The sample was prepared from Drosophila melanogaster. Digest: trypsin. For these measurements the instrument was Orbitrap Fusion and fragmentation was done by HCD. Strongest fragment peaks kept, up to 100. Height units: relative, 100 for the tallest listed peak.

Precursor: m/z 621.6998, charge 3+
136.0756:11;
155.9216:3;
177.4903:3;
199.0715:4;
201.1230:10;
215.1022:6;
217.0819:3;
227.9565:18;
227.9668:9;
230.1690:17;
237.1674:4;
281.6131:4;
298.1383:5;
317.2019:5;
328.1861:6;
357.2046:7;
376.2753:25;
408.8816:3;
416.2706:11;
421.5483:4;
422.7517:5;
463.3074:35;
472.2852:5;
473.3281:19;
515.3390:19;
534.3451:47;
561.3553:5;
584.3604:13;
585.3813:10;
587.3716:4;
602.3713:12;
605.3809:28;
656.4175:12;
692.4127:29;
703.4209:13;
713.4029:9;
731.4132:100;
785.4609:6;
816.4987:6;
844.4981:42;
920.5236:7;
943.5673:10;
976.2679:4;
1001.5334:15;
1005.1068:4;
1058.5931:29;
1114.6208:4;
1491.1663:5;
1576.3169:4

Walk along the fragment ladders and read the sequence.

At charge 3+, a precursor m/z of 621.6998 gives a neutral mass of 1862.078 Da.

y series, read from the C-terminus, beginning at water plus a proton (19.018):
y1 376.2753: +357.2575 = K(+229.16)
y2 463.3074: +87.0321 = S
y3 534.3451: +71.0377 = A
y4 605.3809: +71.0358 = A
y5 692.4127: +87.0318 = S
y7 920.5236: +228.1109 = possibly D + L/I, or E + V, or M + P (order not shown)
From the last y ion to the whole peptide (MH+): 942.56 = a stretch of undetermined residues

b ions in order from the N-terminus, measured from a proton (1.007):
b1 317.2019: +316.1946 = S with the terminal +229.16
b2 416.2706: +99.0687 = V
b3 515.3390: +99.0684 = V
b4 602.3713: +87.0323 = S
b5 731.4132: +129.0419 = E
b6 844.4981: +113.0849 = L/I
b7 943.5673: +99.0692 = V
b8 1058.5931: +115.0258 = D

Across the two ladders, b 1058.5931 to the complement of y 692.4127: 113.09 = L/I

The matched peptide reads [TMT6plex]-SVVSEIVDLSAASK[TMT6plex] and has a calculated mass of 1862.077 Da. These steps cannot tell L from I.

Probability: 99%
Labelled peaks: 199.07 -> internal SE-H2O; 201.12 -> internal LS; 215.10 -> internal VD; 217.08 -> internal SE; 230.17 -> whole tag; 317.20 -> b(1); 328.19 -> internal IVD; 376.28 -> y(1); 416.27 -> b(2); 463.31 -> y(2); 515.34 -> b(3); 534.35 -> y(3); 584.36 -> b(4)-H2O; 587.37 -> y(4)-H2O; 602.37 -> b(4); 605.38 -> y(4); 692.41 -> y(5); 703.42 -> a(5); 713.40 -> b(5)-H2O; 731.41 -> b(5); 816.50 -> a(6); 844.50 -> b(6); 920.52 -> y(7); 943.57 -> b(7); 1058.59 -> b(8)